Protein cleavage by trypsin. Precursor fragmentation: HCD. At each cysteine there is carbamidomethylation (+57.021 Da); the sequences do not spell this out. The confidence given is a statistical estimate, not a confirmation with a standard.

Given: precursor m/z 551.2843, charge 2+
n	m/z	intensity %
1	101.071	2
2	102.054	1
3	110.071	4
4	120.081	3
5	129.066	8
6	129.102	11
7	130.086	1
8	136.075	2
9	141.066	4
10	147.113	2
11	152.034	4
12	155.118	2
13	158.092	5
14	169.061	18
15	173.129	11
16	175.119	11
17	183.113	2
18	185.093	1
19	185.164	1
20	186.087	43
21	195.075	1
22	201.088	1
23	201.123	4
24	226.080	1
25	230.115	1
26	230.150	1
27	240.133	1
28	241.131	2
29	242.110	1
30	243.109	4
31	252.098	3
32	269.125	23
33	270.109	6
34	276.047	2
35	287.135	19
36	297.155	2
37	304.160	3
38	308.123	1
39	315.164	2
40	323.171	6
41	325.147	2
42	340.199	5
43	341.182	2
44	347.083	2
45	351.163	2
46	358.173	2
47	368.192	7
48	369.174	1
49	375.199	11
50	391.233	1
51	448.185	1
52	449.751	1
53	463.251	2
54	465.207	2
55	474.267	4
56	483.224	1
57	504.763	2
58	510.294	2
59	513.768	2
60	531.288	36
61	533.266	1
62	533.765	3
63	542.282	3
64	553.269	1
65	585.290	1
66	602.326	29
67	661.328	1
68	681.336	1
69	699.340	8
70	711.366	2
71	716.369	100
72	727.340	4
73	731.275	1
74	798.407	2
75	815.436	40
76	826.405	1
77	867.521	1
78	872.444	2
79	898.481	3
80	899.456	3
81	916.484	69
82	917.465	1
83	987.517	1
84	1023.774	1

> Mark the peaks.
y1 = 175.119, y2 = 304.160, y3 = 375.199, y4 = 474.267, y5 = 531.288, y6 = 602.326, y7 = 716.369, y8 = 815.436, y9 = 916.484, b2 = 186.087, b3 = 287.135, b9 = 798.407, y3-NH3 = 358.173, y7-NH3 = 699.340, y9-H2O = 898.481, y9-NH3 = 899.456, y10-H2O++ = 513.768, b2-NH3 = 169.061, b3-H2O = 269.125, b3-NH3 = 270.109, b4-H2O = 368.192, b4-NH3 = 369.174, b5-NH3 = 483.224, b6-H2O = 553.269, a2 = 158.092, prec-H2O++ = 542.282, internal-AG = 129.066, internal-TV-CO = 173.129, internal-TV-H2O = 183.113, internal-AE = 201.088, internal-TV = 201.123, internal-QT = 230.115, internal-NAG = 243.109, internal-TVN-H2O = 297.155, internal-TVN = 315.164, Imm-Q = 101.071, Imm-E = 102.054

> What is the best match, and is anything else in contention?
GQTVNAGVAER (confident)

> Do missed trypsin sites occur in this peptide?
It has none.